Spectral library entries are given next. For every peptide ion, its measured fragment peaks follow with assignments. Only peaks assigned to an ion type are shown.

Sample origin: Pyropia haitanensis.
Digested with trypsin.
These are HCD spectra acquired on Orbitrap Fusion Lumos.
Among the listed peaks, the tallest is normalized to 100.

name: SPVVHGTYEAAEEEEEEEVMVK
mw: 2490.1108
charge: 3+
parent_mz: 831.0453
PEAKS
201.088 (29) = EA internal
241.081 (57) = EE-H2O internal
246.182 (41) = y(2)
259.093 (75) = EE internal
370.127 (34) = EEE-H2O internal
377.225 (53) = y(3)
388.136 (40) = EEE internal
476.287 (42) = y(4)
485.740 (30) = b(9) 2+
520.292 (26) = b(5)
521.259 (50) = b(10) 2+
556.775 (23) = b(11) 2+
605.323 (27) = y(5)
678.359 (28) = b(7)
734.381 (51) = y(6)
823.396 (22) = b(8)-H2O
863.417 (53) = y(7)
970.469 (90) = b(9)
992.457 (56) = y(8)
1041.512 (99) = b(10)
1104.500 (22) = y(19) 2+
1112.546 (100) = b(11)
1121.507 (61) = y(9)
1241.577 (53) = b(12)
1250.541 (48) = y(10)
1370.615 (29) = b(13)
1379.572 (24) = y(11)
Estimated confidence: confident

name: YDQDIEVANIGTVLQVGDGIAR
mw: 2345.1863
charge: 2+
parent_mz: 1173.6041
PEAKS
175.118 (8) = y(1)
244.091 (14) = DQ internal
279.096 (8) = b(2)
357.177 (6) = QDI internal
358.165 (8) = DIE internal
359.120 (17) = DQD internal
407.158 (8) = b(3)
416.262 (55) = y(4)
472.204 (5) = DQDI internal
522.186 (32) = b(4)
588.312 (20) = y(6)
635.272 (8) = b(5)
687.382 (14) = y(7)
764.314 (8) = b(6)
815.441 (16) = y(8)
863.382 (6) = b(7)
928.526 (32) = y(9)
1027.586 (14) = y(10)
1128.645 (12) = y(11)
1161.541 (6) = b(10)
1185.666 (100) = y(12)
1298.750 (26) = y(13)
1412.792 (47) = y(14)
1466.814 (6) = y(15)-NH3
1483.828 (77) = y(15)
1582.898 (31) = y(16)
1711.929 (29) = y(17)
1712.945 (34) = y(17) isotope
Estimated confidence: confident

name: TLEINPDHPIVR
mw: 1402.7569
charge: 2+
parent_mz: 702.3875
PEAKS
175.117 (13) = y(1)
187.144 (72) = a(2)
215.139 (73) = b(2)
344.182 (60) = b(3)
417.231 (14) = y(7) 2+
474.254 (14) = y(8) 2+
484.329 (38) = y(4)
621.388 (94) = y(5)
833.471 (100) = y(7)
947.514 (63) = y(8)
1060.587 (22) = y(9)
1189.646 (27) = y(10)
Estimated confidence: confident

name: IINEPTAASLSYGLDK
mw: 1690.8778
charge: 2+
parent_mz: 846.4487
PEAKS
199.180 (68) = a(2)
216.097 (16) = NE-CO internal
226.082 (20) = NE-H2O internal
227.176 (32) = b(2)
244.093 (27) = NE internal
341.218 (57) = b(3)
357.179 (19) = INE internal
432.247 (23) = y(4)
470.262 (22) = b(4)
595.315 (17) = y(5)
682.346 (41) = y(6)
795.426 (17) = y(7)
882.464 (33) = y(8)
953.499 (31) = y(9)
1024.541 (26) = y(10)
1125.591 (18) = y(11)
1222.641 (100) = y(12)
1465.729 (16) = y(14)
Estimated confidence: confident